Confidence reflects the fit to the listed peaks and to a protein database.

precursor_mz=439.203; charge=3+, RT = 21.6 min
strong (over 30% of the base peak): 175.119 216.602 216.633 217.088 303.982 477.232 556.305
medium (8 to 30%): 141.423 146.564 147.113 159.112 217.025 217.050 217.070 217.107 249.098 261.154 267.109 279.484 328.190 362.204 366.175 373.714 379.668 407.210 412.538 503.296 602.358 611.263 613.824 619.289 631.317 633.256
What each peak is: 147.113: y1+ | 261.154: y2+ | 362.204: y3+ | 477.232: y4+ | 267.109: b2+ | 366.175: b3+ | 611.263: b5+ | 249.098: b2-H2O+
Candidate: EHVMNEVDTNK, probability 99%
Mods: none | Calculated mass: 1314.5874 Da | Bonds covered: 7 of 10 | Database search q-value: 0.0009 | Protein match: Nucleobindin 2 (NUCB2, F6Q8A8) | Position in protein: 313-323 | Species: Bos taurus | Observed mass: 1314.587 Da

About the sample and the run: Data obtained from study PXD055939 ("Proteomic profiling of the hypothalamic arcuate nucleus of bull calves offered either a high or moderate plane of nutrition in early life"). Sample from Bos taurus. The sample: material: hypothalamic arcuate nucleus. Digestion was done with trypsin. Instrument used: Q Exactive HF. Fragmentation used: HCD.